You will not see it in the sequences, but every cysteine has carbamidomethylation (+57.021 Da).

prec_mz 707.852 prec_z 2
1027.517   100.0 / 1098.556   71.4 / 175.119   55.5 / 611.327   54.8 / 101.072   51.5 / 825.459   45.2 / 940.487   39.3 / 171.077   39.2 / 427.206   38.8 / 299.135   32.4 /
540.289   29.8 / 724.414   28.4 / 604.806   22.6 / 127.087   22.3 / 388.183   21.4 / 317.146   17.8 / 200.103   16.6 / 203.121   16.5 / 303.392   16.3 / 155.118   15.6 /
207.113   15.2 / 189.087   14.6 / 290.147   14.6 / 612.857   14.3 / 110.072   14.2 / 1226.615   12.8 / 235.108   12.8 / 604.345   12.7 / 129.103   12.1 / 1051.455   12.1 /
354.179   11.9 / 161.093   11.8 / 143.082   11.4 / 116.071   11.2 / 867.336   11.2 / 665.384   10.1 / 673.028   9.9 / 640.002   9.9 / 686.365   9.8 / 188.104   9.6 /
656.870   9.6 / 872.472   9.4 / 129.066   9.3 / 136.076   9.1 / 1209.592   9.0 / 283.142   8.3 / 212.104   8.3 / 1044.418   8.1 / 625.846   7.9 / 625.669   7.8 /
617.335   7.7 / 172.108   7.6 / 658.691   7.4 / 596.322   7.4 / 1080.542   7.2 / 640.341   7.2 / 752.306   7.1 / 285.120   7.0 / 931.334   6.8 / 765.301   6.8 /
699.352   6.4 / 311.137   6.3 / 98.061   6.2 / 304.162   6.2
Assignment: STQASDTIALHDR (0.99)
Cleavages seen: 11 of 12
Neutral mass: 1413.689 Da
Termini: one end was not made by the enzyme
Fragment matches:
175.119  y(1)
290.147  y(2)
427.206  y(3)
540.289  y(4)
611.327  y(5)
724.414  y(6)
825.459  y(7)
940.487  y(8)
1027.517  y(9)
1098.556  y(10)
1226.615  y(11)
189.087  b(2)
317.146  b(3)
388.183  b(4)
1080.542  y(10)-H2O
1209.592  y(11)-NH3
604.806  y(11)-H2O(2+)
171.077  b(2)-H2O
299.135  b(3)-H2O
161.093  a(2)
172.108  QA-CO internal
200.103  QA internal
101.072  imm Q
110.072  imm H

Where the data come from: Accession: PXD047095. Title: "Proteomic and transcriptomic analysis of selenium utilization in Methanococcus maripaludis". organism=Methanococcus maripaludis. The sample: strain: JJ (DSM 2067); genome: CP026606; material: cells; medium: McSe medium. Cleavage enzyme: trypsin. Tandem mass spectra were obtained on Q Exactive by means of HCD fragmentation.